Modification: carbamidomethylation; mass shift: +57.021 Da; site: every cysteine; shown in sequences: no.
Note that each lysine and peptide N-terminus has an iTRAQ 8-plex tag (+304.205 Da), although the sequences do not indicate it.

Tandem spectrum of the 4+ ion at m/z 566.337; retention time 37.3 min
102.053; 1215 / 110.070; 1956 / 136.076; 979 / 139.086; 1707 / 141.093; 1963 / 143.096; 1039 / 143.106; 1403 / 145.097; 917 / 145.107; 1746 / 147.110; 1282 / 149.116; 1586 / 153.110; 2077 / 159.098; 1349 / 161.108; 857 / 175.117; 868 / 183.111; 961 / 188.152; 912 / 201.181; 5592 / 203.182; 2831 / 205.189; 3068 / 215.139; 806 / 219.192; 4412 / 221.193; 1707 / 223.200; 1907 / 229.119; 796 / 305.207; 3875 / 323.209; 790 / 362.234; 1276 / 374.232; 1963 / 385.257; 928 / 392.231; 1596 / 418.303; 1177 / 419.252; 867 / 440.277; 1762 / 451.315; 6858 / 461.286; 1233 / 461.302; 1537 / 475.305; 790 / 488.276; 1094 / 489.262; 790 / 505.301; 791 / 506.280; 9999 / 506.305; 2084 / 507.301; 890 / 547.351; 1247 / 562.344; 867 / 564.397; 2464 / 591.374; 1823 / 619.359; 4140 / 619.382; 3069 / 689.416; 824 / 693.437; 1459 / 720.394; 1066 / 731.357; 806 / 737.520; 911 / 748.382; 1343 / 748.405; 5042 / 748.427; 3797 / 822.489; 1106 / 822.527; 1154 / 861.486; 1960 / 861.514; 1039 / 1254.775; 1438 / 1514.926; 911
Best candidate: SNLELFKEELK - 99%
Elemental formula: C82[13C]21H172N23[15N]3O29 | Calculated monoisotopic mass: 2261.3399 Da | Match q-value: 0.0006 | Organism: Felis catus | Order taken from the database: S1-N2
Assignments: 451.315 -> y1, 564.397 -> y2, 693.437 -> y3, 822.489 -> y4, 1254.775 -> y5, 1514.926 -> y7, 506.280 -> b2, 619.359 -> b3, 748.405 -> b4, 861.486 -> b5, 619.382 -> y5-NH3++, 488.276 -> b2-H2O, 489.262 -> b2-NH3, 591.374 -> a3, 102.053 -> imm(E), 305.207 -> tag ion

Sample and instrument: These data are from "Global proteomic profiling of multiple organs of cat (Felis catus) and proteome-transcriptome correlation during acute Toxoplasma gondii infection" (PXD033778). Sampled organism(s): Felis catus. Conditions of this sample: time: 7 days post-infection. Enzymatic digestion was performed using trypsin. The instrument in this experiment was TripleTOF 5600.